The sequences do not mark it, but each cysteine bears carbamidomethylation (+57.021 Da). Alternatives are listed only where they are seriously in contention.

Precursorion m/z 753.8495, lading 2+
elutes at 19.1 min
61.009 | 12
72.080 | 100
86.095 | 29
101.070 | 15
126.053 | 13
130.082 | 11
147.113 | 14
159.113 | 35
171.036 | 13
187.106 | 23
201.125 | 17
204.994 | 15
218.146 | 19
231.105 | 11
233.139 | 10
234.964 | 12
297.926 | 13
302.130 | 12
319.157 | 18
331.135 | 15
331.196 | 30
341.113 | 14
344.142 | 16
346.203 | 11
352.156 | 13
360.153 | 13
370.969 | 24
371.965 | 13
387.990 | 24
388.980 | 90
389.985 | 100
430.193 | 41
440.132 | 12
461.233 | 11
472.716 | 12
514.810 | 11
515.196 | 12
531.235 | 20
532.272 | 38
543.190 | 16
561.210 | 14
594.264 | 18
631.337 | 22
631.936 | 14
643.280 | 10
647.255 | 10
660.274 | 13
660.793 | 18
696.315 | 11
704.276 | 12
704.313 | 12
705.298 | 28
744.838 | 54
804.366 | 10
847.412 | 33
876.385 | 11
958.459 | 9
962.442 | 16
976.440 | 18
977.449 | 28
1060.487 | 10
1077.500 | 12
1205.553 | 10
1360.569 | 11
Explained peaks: y1 +K (147.113), y2 +A (218.146), y3 +Q (346.203), y4 +D (461.233), y5 +A (532.272), y6 +V (631.337), y8 +SE (847.412), y9 +E (976.440), y10 +T (1077.500), y11 +Q (1205.553), y12^2+ +D (660.793), y13^2+ +S (704.313), b2 +VS (187.106), b3 +D (302.130), b4 +Q (430.193), b5 +T (531.235), b6 +E (660.274), b13 (1360.569), y2-NH3 (201.125), y9-H2O (958.459), y10-NH3 (1060.487), y11-H2O^2+ (594.264), a2 (159.113), precursor-H2O^2+ (744.838), imm(V) (72.080), imm(Q) (101.070)
Putative peptide: VSDQTESEVADQAK (secure, 99%)
PTMs: none
Molecular formula: C60H99N17O28
Theoretical neutral mass: 1505.6845 Da
Error: -0.1 ppm

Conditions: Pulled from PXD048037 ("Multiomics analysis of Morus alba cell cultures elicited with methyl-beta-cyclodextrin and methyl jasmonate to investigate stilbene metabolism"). Source organism: Morus alba. Protease used: trypsin. The peptide ions were fragmented by CID; the mass spectrometer was 6550 iFunnel Q-TOF LC/MS.